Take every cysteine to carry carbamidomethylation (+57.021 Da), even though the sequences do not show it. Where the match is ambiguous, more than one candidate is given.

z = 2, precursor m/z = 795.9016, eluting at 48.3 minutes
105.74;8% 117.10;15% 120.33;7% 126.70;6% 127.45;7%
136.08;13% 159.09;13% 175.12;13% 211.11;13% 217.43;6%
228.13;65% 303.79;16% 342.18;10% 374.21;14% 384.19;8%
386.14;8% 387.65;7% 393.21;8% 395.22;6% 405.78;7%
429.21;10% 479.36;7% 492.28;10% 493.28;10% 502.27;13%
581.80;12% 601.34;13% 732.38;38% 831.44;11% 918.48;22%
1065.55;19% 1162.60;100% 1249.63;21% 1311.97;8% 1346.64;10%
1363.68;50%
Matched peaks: 175.12 = y(1) +R, 374.21 = y(3) +AQ, 502.27 = y(4) +Q, 601.34 = y(5) +V, 732.38 = y(6) +M, 831.44 = y(7) +V, 918.48 = y(8) +S, 1065.55 = y(9) +F, 1162.60 = y(10) +P, 581.80 = y(10)(2+), 1249.63 = y(11) +S, 1363.68 = y(12) +N, 228.13 = b(2) +VQ, 342.18 = b(3) +N, 429.21 = b(4) +S, 1346.64 = y(12)-NH3, 211.11 = b(2)-NH3
First choice: VQNSPFSVMVQAQR
Estimated probability: 99%
Competing matches: nothing close
Elemental formula: C68H111N21O21S
Error: -6.1 ppm
Bond coverage: 11 of 13
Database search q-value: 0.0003
Source protein: Filamin-A-like (LOC116305872, A0A6P8IWE9)
Position in protein: 1786-1799
Order not fixed by the main ion series: V1-Q2, A12-Q13

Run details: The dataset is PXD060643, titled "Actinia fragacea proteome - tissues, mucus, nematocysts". Organism: Actinia fragacea. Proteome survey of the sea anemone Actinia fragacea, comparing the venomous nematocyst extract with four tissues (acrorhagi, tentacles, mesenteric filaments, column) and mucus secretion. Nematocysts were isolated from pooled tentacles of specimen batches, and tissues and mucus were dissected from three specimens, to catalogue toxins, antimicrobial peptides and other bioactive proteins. Recorded for this sample: extract: SDT buffer protein extract, trypsin digest. Digested with trypsin. Setup: Q Exactive HF, HCD.